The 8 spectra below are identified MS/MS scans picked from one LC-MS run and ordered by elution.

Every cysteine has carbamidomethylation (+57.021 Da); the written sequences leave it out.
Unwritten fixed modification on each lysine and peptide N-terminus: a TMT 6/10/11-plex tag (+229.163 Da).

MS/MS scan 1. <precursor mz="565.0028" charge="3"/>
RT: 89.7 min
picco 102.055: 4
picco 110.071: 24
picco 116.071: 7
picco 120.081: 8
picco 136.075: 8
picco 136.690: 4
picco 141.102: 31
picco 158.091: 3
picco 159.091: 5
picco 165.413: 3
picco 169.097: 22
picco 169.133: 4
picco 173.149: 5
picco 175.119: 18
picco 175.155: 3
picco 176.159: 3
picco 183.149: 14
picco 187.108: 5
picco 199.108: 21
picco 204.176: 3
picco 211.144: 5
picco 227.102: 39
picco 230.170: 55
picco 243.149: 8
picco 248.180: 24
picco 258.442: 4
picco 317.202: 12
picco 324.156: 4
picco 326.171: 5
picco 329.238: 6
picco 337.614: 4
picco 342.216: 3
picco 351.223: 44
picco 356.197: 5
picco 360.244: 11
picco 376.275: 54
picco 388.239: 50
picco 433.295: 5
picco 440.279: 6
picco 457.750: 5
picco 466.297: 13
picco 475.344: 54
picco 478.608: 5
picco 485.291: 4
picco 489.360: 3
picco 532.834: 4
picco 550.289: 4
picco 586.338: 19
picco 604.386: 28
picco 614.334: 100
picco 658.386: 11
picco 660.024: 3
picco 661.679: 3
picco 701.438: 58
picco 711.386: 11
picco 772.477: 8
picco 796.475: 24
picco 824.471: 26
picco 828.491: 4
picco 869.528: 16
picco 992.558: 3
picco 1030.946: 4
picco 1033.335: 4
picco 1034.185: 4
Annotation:
ion	m/z
y1 +K	376.275
y2 +V	475.344
y3 +E	604.386
y4 +P	701.438
y4(2+)	351.223
y5 +A	772.477
y6 +P	869.528
b1 +S	317.202
b2 +A	388.239
b3 +P	485.291
b4 +E	614.334
b5 +P	711.386
b6 +L	824.471
b8 +PA	992.558
y4-H2O(2+)	342.216
a2	360.244
a4	586.338
a6	796.475
internal AP-CO	141.102
internal AP	169.097
internal PL-CO	183.149
internal PE-CO	199.108
internal PL	211.144
internal PE	227.102
internal PEP	324.156
internal PEV	326.171
imm(E)	102.055
intact tag	230.170
Best hit: SAPEPLPAPEVK
ID confidence: 99%
Other possibilities: none found
Modifications: only the fixed ones | Precursor error: +0.1 ppm

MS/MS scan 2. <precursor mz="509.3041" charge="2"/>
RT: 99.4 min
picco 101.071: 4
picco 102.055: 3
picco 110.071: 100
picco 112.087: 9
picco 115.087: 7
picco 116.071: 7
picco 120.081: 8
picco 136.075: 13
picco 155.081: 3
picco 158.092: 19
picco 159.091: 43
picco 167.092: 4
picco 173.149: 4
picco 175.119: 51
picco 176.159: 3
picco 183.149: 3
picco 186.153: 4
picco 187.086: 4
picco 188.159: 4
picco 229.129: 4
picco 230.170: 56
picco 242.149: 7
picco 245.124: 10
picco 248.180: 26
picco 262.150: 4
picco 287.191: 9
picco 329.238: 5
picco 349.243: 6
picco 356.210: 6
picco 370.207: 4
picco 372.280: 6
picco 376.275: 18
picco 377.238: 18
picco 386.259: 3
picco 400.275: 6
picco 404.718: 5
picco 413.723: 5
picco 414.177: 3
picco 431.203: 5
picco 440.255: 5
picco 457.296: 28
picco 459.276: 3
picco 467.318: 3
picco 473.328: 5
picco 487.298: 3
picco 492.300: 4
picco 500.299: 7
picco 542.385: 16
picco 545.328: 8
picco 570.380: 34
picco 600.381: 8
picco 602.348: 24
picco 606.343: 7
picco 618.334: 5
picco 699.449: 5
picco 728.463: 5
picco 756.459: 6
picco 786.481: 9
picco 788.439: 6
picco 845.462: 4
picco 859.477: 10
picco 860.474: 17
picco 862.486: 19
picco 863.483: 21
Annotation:
ion	m/z
y1 +R	175.119
y2 +S	262.150
y5 +GLW	618.334
b1 +G	287.191
b2 +I	400.275
b3 +G	457.296
b4 +L	570.380
b5 +W	756.459
y1-NH3	158.092
y2-NH3	245.124
y3-NH3	431.203
a2	372.280
a4	542.385
a5	728.463
precursor-H2O(2+)	500.299
imm(R-NH3)	112.087
imm(W)	159.091
intact tag	230.170
Best hit: GIGLWSR
ID confidence: 99%
Other possibilities: none found
Modifications: only the fixed ones | Precursor error: -3.3 ppm

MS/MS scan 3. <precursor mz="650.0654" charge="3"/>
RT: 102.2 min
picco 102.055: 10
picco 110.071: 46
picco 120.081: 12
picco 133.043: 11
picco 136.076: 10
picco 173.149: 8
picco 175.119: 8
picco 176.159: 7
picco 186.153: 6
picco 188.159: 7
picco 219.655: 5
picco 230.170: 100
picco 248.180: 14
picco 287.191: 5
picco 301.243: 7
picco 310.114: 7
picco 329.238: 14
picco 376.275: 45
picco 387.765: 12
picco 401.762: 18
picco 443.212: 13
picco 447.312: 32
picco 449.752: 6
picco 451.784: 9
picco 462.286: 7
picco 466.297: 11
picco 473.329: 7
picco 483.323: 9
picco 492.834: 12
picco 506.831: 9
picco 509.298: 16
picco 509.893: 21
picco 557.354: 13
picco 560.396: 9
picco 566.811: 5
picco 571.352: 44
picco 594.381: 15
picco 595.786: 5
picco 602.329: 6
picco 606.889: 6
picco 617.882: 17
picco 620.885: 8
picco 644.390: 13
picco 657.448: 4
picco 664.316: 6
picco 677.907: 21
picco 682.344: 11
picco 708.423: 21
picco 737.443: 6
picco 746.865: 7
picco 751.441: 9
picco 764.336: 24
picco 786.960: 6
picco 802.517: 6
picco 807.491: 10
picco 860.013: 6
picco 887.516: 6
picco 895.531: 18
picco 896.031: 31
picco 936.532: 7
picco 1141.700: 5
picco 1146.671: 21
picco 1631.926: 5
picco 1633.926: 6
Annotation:
ion	m/z
y1 +K	376.275
y2 +A	447.312
y3 +F	594.381
y4 +N	708.423
y5 +V	807.491
y6 +E	936.532
y8 +PL	1146.671
b1 +G	287.191
b4 +TGK	802.517
b4(2+)	401.762
b6(2+) +PL	506.831
b7 +E	1141.700
b7(2+)	571.352
b8(2+) +V	620.885
b9(2+) +N	677.907
b10(2+) +F	751.441
b11(2+) +A	786.960
precursor-NH3(3+)	644.390
imm(E)	102.055
imm(F)	120.081
intact tag	230.170
Best hit: GTGKPLEVNFAK
ID confidence: 99%
Other possibilities: none found
Modifications: only the fixed ones | Precursor error: -0.9 ppm

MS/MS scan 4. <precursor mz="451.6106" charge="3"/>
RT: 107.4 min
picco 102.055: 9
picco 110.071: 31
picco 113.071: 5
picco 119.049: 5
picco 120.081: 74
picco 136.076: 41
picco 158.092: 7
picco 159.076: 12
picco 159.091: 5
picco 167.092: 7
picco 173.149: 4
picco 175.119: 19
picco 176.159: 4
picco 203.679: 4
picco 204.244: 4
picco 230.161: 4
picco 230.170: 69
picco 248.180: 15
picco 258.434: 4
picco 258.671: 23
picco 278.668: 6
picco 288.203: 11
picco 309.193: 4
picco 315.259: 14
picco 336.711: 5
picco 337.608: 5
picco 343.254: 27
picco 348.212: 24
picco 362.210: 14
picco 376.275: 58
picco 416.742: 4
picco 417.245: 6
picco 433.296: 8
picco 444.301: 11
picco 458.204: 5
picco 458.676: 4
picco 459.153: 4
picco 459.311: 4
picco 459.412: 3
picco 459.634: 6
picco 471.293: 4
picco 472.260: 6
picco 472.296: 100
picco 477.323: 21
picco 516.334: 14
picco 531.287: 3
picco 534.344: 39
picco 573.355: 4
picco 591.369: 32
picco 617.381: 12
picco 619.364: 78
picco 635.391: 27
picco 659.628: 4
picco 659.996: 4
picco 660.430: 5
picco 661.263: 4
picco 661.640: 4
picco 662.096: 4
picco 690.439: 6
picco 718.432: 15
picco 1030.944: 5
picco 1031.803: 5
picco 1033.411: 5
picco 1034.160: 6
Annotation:
ion	m/z
y1 +K	376.275
y2 +T	477.323
y3 +G	534.344
y4 +T	635.391
b1 +I	343.254
b2 +E	472.296
b3 +F	619.364
b4 +V	718.432
y2-H2O	459.311
y2-H2O(2+)	230.161
y3-H2O	516.334
y3-H2O(2+)	258.671
y4-H2O	617.381
y4-H2O(2+)	309.193
a1	315.259
a2	444.301
a3	591.369
a4	690.439
internal TG	159.076
imm(E)	102.055
imm(F)	120.081
intact tag	230.170
Best hit: IEFVTGTK
ID confidence: 99%
Other possibilities: none found
Modifications: only the fixed ones | Precursor error: -1.3 ppm

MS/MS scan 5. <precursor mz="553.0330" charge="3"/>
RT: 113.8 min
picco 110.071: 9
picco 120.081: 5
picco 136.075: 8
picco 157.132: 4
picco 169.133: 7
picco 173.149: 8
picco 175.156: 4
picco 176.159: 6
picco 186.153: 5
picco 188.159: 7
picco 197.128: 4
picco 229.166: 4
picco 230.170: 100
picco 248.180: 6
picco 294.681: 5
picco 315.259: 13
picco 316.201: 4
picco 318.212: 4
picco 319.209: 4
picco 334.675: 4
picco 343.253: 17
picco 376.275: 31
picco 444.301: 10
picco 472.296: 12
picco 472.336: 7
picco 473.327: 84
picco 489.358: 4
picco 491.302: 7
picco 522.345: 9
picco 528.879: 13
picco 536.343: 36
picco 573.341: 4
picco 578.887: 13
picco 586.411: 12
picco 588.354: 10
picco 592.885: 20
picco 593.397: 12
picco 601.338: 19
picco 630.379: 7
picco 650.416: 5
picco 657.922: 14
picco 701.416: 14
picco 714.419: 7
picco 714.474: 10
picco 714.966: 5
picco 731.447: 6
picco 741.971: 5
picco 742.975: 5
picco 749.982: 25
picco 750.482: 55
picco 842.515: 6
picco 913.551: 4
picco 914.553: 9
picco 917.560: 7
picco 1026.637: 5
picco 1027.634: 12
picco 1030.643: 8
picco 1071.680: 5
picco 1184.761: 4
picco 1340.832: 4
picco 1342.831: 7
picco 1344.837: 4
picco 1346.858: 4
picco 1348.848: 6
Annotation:
ion	m/z
y1 +K	376.275
y2 +P	473.327
y3 +I	586.411
y4(2+) +K	472.336
y5(2+) +L	528.879
y6(2+) +E	593.397
y7(2+) +E	657.922
b1 +L	343.253
b2 +E	472.296
b3 +E	601.338
b4 +L	714.419
b5 +K	1071.680
b5(2+)	536.343
b6 +I	1184.761
b6(2+)	592.885
a1	315.259
a2	444.301
a3	573.341
intact tag	230.170
Best hit: LEELKIPK
ID confidence: 99%
Other possibilities: none found
Modifications: only the fixed ones | Precursor error: -1.4 ppm

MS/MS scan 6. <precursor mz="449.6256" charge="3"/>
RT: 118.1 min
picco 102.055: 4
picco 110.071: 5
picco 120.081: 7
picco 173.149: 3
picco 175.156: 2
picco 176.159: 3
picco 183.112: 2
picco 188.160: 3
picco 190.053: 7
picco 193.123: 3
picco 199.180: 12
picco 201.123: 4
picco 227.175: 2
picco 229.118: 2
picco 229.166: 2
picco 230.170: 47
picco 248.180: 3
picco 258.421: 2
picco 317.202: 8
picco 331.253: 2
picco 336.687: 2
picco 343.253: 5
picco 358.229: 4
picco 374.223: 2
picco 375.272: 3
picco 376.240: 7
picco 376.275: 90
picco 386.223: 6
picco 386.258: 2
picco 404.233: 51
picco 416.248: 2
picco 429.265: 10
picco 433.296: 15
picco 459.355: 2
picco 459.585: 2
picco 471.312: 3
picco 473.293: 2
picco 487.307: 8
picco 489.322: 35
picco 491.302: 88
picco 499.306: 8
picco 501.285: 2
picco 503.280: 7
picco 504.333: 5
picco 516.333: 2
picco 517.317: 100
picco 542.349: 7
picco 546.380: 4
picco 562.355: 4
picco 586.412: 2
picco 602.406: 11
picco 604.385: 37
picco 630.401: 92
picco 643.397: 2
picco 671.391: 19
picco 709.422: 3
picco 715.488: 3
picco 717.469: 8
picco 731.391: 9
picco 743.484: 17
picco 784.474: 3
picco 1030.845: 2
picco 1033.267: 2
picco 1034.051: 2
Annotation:
ion	m/z
y1 +K	376.275
y2 +D	491.302
y3 +I	604.385
y4 +L	717.469
b1 +S	317.202
b2 +S	404.233
b3 +I	517.317
b4 +L	630.401
b5 +L	743.484
y2-H2O	473.293
b2-H2O	386.223
b3-H2O	499.306
a2	376.240
a3	489.322
a4	602.406
a5	715.488
internal SI-H2O	183.112
internal IL-CO	199.180
internal SI	201.123
internal IL	227.175
internal ID	229.118
intact tag	230.170
Best hit: SSILLIDK
ID confidence: 99%
Other possibilities: none found
Modifications: only the fixed ones | Precursor error: -2.7 ppm

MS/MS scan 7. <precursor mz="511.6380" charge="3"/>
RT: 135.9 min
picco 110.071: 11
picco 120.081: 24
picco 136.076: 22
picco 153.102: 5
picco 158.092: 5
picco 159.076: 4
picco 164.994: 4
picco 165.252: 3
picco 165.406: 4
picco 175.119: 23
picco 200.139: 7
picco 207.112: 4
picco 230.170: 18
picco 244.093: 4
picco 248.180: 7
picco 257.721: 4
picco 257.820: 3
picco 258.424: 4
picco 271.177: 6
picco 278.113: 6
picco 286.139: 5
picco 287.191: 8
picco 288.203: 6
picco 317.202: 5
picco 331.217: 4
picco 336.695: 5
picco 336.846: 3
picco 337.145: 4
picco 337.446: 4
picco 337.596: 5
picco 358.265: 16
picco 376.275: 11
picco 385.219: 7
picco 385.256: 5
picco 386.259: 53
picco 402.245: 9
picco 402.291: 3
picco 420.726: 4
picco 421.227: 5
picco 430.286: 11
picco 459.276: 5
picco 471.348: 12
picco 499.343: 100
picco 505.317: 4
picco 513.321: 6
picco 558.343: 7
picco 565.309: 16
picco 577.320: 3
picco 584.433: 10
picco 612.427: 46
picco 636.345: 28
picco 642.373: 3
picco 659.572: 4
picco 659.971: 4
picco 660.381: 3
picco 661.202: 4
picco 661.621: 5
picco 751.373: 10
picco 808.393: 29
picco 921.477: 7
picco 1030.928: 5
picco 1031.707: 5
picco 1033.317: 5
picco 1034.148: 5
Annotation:
ion	m/z
y1 +R	175.119
y2 +L	288.203
y3 +N	402.245
y4 +Y	565.309
y5 +A	636.345
y6 +D	751.373
y7 +G	808.393
y8 +L	921.477
b1 +G	287.191
b2 +V	386.259
b3 +L	499.343
b4 +I	612.427
y1-NH3	158.092
y2-NH3	271.177
y3-NH3	385.219
a2	358.265
a3	471.348
a4	584.433
internal GDA	244.093
internal YN	278.113
internal LGD	286.139
imm(Y)	136.076
intact tag	230.170
Best hit: GVLILGDAYNLR
ID confidence: 99%
Other possibilities: none found
Modifications: only the fixed ones | Precursor error: -0.2 ppm

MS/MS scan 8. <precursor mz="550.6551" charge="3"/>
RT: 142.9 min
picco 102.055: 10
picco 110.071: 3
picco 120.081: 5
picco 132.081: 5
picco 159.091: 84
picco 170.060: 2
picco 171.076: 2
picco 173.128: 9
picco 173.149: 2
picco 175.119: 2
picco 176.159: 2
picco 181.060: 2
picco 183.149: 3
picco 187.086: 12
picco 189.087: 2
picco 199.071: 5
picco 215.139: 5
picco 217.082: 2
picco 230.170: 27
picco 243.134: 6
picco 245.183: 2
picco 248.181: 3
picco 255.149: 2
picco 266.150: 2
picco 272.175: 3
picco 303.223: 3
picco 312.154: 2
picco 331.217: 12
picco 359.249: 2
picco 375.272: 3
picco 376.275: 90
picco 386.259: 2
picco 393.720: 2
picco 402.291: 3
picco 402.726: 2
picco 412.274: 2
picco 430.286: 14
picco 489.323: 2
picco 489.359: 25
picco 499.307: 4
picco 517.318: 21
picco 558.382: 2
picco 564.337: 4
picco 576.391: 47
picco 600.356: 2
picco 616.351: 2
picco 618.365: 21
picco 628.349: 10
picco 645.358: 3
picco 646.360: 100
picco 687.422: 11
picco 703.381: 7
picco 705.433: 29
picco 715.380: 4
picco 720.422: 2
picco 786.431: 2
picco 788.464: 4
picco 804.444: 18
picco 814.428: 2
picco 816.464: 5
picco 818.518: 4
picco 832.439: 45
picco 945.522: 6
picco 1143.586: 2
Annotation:
ion	m/z
y1 +K	376.275
y2 +I	489.359
y2(2+)	245.183
y3 +S	576.391
y4 +E	705.433
y5 +L	818.518
b1 +T	331.217
b2 +V	430.286
b3 +S	517.318
b4 +E	646.360
b5 +W	832.439
b6 +L	945.522
y1-NH3	359.249
y3-H2O	558.382
y4-H2O	687.422
b2-H2O	412.274
b3-H2O	499.307
b4-H2O	628.349
b5-H2O	814.428
b8-H2O	1143.586
a1	303.223
a2	402.291
a3	489.323
a4	618.365
a5	804.444
internal SE-CO	189.087
internal SE-H2O	199.071
internal LE-CO	215.139
internal SE	217.082
internal LE	243.134
imm(E)	102.055
imm(W)	159.091
intact tag	230.170
Best hit: TVSEWLESIK
ID confidence: 99%
Other possibilities: none found
Modifications: only the fixed ones | Precursor error: -0.4 ppm

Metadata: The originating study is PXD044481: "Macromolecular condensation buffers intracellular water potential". The sample originates from Mus musculus. Primary mouse lung fibroblasts were adapted for two weeks to different temperatures and medium osmolarities to study proteome and phosphoproteome adaptation to changes in water potential. Ten samples (five conditions in duplicate) were TMT-labelled, pooled and fractionated. Sample conditions: material: primary lung fibroblasts; tmt channels: control, hypoosmotic, hyperosmotic, low temperature, high temperature (duplicates) mixed in one run. Protease: trypsin. MS/MS on Q Exactive, fragmentation by HCD.